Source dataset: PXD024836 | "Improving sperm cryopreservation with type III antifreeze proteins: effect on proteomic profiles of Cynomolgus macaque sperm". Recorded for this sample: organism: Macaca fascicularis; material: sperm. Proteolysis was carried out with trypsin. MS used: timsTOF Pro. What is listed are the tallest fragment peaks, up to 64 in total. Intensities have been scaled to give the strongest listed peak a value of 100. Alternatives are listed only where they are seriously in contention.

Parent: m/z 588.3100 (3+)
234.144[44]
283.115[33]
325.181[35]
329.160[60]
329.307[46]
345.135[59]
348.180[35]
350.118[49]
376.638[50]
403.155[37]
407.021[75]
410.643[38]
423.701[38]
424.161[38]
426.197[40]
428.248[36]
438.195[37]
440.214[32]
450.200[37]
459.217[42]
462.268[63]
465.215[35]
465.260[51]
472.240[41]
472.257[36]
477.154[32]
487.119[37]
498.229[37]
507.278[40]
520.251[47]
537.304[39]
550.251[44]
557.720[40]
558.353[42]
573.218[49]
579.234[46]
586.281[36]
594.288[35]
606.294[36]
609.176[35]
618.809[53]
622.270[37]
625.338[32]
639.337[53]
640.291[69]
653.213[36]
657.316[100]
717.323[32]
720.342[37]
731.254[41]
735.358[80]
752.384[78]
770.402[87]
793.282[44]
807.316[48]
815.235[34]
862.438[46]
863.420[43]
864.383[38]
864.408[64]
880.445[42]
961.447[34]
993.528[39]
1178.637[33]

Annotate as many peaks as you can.
234.144 y2 +SK
348.180 y3 +N
752.384 y6 +QYL
880.445 y7 +Q
993.528 y8 +L
345.135 b3 +NTE
586.281 b5 +LQ
657.316 b6 +A
770.402 b7 +L
735.358 y6-NH3
862.438 y7-H2O
863.420 y7-NH3
440.214 b4-H2O
640.291 b6-NH3
472.240 TELQ internal

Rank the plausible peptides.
{"NTELQALLQQYLNSK": 0.99}

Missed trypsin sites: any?
Zero.

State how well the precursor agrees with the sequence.
Calculated m/z: 588.3160; error: -10.2 ppm.

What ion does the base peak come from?
You are looking at b6 at m/z 657.316, which corresponds to the first 6 residues (NTELQA), charge 1+.

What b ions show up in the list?
b3, b5, b6 and b7.